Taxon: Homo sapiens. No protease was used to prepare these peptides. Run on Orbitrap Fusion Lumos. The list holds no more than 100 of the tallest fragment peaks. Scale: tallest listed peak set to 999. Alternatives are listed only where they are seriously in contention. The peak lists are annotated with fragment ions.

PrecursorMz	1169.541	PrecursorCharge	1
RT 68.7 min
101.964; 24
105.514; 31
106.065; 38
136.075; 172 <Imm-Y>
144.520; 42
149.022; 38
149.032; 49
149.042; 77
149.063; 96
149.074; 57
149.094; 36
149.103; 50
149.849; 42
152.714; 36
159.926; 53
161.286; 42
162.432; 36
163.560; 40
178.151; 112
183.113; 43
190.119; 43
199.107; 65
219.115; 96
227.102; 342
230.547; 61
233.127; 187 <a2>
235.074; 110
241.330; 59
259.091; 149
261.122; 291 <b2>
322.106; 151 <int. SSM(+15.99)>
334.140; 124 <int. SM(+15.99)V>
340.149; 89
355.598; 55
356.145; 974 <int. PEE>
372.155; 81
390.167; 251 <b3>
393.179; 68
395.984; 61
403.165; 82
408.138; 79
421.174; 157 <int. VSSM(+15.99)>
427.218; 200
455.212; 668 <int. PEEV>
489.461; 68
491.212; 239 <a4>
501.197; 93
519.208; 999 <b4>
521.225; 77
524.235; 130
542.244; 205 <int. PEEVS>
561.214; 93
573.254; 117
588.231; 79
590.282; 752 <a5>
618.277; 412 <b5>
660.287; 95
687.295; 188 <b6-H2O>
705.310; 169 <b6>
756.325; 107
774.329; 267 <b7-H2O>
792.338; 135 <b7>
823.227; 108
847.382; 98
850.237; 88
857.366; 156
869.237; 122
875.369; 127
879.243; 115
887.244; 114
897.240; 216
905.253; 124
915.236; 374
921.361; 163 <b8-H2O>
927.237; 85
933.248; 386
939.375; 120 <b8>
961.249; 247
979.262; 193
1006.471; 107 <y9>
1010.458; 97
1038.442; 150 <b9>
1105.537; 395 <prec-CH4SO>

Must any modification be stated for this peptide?
Yes, the peptide carries oxidation on M8.

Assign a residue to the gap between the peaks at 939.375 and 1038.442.
Observed difference: 99.067. Matching residue: valine (V). Residue mass: 99.068.

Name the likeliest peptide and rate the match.
YPEEVSSM(+15.99)VL - 0.99